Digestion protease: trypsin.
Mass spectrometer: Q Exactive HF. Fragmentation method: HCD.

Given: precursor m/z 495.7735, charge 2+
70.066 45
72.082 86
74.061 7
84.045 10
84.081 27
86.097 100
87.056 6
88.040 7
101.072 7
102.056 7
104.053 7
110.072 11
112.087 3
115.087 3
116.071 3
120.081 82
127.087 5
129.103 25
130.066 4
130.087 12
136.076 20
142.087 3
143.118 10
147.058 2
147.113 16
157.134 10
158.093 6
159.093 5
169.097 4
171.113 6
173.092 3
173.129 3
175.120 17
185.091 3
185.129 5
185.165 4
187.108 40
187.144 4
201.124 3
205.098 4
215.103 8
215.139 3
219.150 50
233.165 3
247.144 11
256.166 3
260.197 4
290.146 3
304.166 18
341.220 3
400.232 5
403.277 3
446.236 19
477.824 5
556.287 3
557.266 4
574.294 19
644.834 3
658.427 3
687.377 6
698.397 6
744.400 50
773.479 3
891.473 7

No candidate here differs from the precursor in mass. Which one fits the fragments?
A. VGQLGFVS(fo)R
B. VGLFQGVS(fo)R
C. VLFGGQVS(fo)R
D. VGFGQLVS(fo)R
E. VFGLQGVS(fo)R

E, that is, VFGLQGVS(fo)R. Per candidate, the matched b and y ions number 4 for A, 5 for B, 5 for C, 6 for D and 9 for E.

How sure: good, 90%
Ion assignments: 72.08 Imm-V | 84.05 Imm-Q-NH3 | 86.10 Imm-L/I | 101.07 Imm-Q | 112.09 Imm-R-NH3 | 120.08 Imm-F | 143.12 int. GL-CO | 158.09 y1-NH3 | 171.11 int. GL | 175.12 y1 | 187.11 int. VS(fo)-CO | 205.10 int. FG | 215.10 int. VS(fo) | 219.15 a2 | 247.14 b2 | 290.15 y2 | 304.17 b3 | 446.24 y4 | 556.29 y5-H2O | 557.27 y5-NH3 | 574.29 y5 | 687.38 y6 | 744.40 y7 | 891.47 y8